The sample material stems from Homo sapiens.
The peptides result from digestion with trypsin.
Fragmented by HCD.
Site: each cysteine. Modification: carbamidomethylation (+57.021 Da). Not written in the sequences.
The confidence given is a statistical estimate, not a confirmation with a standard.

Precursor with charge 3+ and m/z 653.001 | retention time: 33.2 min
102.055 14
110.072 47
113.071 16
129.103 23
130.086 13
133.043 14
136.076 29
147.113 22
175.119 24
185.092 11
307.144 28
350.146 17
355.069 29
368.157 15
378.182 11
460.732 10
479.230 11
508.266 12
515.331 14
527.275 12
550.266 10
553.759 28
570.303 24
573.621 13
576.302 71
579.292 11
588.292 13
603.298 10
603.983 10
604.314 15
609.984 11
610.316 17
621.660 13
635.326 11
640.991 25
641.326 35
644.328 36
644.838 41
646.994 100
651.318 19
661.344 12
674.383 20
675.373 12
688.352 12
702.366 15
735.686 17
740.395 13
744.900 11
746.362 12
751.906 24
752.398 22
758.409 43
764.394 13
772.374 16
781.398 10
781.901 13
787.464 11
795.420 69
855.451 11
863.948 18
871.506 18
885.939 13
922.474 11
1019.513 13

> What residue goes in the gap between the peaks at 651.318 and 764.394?
Subtraction gives 113.076, which matches the residue mass of leucine or isoleucine (L/I) (113.084).

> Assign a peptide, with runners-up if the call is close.
ETHSVDRLPSALTATACK
P(correct): 99%

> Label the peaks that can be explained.
* 102.06 = a1
* 110.07 = imm H
* 129.10 = y1-H2O
* 130.09 = y1-NH3
* 133.04 = imm C(cam)
* 147.11 = y1
* 185.09 = PS internal
* 307.14 = y2
* 350.15 = b3-H2O
* 368.16 = b3
* 378.18 = y3
* 460.73 = b8-H2O^2+
* 479.23 = y4
* 550.27 = y5
* 576.30 = y16^3+
* 588.29 = b11-H2O^2+
* 609.98 = y17^3+
* 610.32 = y17^3+ 13C
* 644.84 = b12-H2O^2+
* 646.99 = p-H2O^3+
* 651.32 = y6
* 702.37 = y13^2+
* 751.91 = y14^2+
* 764.39 = y7
* 781.40 = b15-H2O^2+
* 781.90 = b15-NH3^2+
* 795.42 = y15^2+
* 863.95 = y16^2+
* 922.47 = y9
* 1019.51 = y10